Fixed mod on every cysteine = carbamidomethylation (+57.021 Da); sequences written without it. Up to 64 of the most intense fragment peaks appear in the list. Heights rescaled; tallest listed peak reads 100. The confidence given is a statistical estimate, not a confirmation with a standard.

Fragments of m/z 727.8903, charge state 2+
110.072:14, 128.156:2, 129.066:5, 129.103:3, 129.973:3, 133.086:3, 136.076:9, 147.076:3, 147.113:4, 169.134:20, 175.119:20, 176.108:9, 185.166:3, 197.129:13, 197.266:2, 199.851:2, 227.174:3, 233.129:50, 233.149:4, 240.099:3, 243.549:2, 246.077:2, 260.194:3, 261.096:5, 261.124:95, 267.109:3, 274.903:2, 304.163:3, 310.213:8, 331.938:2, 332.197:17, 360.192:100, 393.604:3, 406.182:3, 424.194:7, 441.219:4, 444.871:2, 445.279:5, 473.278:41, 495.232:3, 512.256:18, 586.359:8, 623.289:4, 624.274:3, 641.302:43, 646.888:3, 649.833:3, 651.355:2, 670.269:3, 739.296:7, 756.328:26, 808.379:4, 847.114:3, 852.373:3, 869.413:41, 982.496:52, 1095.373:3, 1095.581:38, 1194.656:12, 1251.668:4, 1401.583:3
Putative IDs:
* [Delta:H(2)C(2)]-FSVIILDEAHER | probable
Theoretical neutral mass: 1453.7565 Da
Error: +6.5 ppm
Share of listed intensity explained: 80%
Bonds covered: 10 of 11
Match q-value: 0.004
From protein: Probable ATP-dependent RNA helicase DHX40 (DHX40, Q8IX18)
Protein's organism: Homo sapiens
Order not fixed by the main ion series: F1-S2
Fragment annotation: b3 = 360.19, b2 = 261.12, y8 = 982.50, a2 = 233.13, y5 = 641.30, y7 = 869.41, b4 = 473.28, y9 = 1095.58, y6 = 756.33, y1 = 175.12, y4 = 512.26, a3 = 332.20, imm H = 110.07, y10 = 1194.66, b5 = 586.36, y6-NH3 = 739.30, y3-NH3 = 424.19, a4 = 445.28, y3 = 441.22, y5-H2O = 623.29, int. II = 227.17, y2 = 304.16, int. HE = 267.11, y5-NH3 = 624.27, y4-NH3 = 495.23

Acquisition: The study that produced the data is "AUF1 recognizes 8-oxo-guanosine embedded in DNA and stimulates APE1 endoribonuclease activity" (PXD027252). Source organism: Homo sapiens. Sample conditions: treatment: bait: dsDNA with 8-oxo-riboG. The sample was digested using trypsin. Instrument used: Q Exactive. Fragmentation used: HCD.